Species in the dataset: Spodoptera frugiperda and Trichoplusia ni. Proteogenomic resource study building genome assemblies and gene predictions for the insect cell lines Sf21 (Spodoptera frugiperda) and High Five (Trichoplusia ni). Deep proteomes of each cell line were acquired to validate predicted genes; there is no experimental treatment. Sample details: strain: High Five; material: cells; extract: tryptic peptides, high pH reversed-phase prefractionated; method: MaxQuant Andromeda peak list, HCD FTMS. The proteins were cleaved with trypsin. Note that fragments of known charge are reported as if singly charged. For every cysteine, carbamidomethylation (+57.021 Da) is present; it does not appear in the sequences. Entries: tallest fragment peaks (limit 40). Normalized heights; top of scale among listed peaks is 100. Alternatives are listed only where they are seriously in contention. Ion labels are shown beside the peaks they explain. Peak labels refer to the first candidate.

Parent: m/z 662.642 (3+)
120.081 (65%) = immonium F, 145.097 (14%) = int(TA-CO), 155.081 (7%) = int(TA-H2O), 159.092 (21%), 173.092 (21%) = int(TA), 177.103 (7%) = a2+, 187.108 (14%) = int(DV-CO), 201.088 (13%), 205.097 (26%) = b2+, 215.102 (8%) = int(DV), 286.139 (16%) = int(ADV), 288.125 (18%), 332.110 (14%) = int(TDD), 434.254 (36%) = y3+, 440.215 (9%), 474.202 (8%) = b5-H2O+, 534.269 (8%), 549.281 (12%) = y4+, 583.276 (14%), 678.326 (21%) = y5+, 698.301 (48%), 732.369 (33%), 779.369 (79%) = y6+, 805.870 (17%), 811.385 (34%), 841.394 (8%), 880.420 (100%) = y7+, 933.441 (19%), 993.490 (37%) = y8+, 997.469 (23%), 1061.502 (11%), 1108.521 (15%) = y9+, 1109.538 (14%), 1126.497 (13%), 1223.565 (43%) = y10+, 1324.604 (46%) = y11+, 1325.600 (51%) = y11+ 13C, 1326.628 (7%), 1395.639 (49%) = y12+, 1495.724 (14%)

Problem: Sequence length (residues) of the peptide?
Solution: 18 amino acid residues.

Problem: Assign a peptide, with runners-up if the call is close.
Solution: FGTADVATDDLTTEDMRK (firm)